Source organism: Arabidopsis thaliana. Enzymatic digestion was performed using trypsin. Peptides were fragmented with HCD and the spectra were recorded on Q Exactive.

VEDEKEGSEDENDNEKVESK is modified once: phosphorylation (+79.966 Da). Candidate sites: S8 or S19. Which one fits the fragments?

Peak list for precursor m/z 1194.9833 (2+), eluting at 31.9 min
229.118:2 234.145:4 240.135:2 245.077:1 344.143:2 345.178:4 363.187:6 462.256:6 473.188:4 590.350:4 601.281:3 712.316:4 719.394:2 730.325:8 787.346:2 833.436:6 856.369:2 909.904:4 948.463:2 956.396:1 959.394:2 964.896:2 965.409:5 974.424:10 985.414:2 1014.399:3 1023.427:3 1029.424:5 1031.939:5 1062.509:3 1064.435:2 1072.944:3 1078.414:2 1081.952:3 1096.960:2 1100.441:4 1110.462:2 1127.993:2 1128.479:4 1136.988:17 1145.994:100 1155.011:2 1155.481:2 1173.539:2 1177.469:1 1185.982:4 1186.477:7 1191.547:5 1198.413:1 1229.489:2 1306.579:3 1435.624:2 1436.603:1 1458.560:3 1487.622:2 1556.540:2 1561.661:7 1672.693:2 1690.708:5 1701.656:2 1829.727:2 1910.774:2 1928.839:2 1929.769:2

Placement on S8 fits y3 at 363.187, y4 at 462.256 and y7 at 833.436; placement on S19 does not. The modification resides on S8; written in full, VEDEKEGS(ph)EDENDNEKVESK.

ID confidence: firm, 99%
Matched peaks: [(229.118, "b2"), (234.145, "y2"), (245.077, "int ED"), (344.143, "b3"), (345.178, "y3-H2O"), (363.187, "y3"), (462.256, "y4"), (473.188, "b4"), (590.350, "y5"), (601.281, "b5"), (712.316, "b6-H2O"), (719.394, "y6"), (730.325, "b6"), (787.346, "b7"), (833.436, "y7"), (856.369, "b8-H3PO4"), (909.904, "y16-H3PO4^2"), (948.463, "y8"), (964.896, "b17-H3PO4^2"), (974.424, "y17-H3PO4^2"), (985.414, "b9-H3PO4"), (1014.399, "y17-H2O^2"), (1029.424, "b18-H3PO4^2"), (1031.939, "y18-H3PO4^2"), (1062.509, "y9"), (1072.944, "b19-H3PO4^2"), (1078.414, "b18^2"), (1100.441, "b10-H3PO4"), (1145.994, "parent-H3PO4^2"), (1173.539, "y10-H2O"), (1185.982, "parent-H2O^2"), (1186.477, "parent-NH3^2"), (1191.547, "y10"), (1198.413, "b10"), (1229.489, "b11-H3PO4"), (1306.579, "y11"), (1435.624, "y12"), (1458.560, "b13-H3PO4"), (1556.540, "b13"), (1561.661, "y14-H3PO4"), (1690.708, "y15-H3PO4"), (1829.727, "b16-H3PO4")]